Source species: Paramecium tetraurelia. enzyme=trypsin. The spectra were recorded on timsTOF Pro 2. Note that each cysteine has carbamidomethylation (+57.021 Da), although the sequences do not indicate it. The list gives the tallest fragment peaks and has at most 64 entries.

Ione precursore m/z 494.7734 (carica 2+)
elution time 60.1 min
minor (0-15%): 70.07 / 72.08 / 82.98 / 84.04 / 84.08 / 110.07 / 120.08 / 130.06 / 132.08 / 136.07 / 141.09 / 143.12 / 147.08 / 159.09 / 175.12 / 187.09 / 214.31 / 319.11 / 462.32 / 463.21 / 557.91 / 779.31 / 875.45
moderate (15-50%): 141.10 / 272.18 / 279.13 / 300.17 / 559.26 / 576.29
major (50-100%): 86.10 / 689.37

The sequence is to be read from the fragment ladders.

A precursor at m/z 494.7734 with charge 2+ means a neutral mass of 987.532 Da.

y ladder, read from the C-terminal end, beginning with water plus a proton (19.018):
y1 175.12: +156.10 = R
y3 463.21: +288.09 = perhaps C(+57.02) + Q (order unknown)
y4 576.29: +113.08 = L/I
y5 689.37: +113.08 = L/I
y6 875.45: +186.08 = W
The gap from the last y ion to the whole peptide (MH+) is 113.09, which corresponds to L/I

Result: LWLL{288.09}R, incomplete where a mass is shown. Leu and Ile weigh the same, so both are written L.

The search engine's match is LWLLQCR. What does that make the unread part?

- QC[Carbamidomethyl]: calculated 288.089, observed 288.09
The peptide's calculated mass is 987.532 Da.

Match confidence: 0.99
Annotated peaks: 175.12 (y1+), 463.21 (y3+), 576.29 (y4+), 689.37 (y5+), 875.45 (y6+), 300.17 (b2+), 559.26 (y4-NH3+), 272.18 (a2+), 84.04 (Q-NH3 immonium), 86.10 (L/I immonium), 159.09 (W immonium)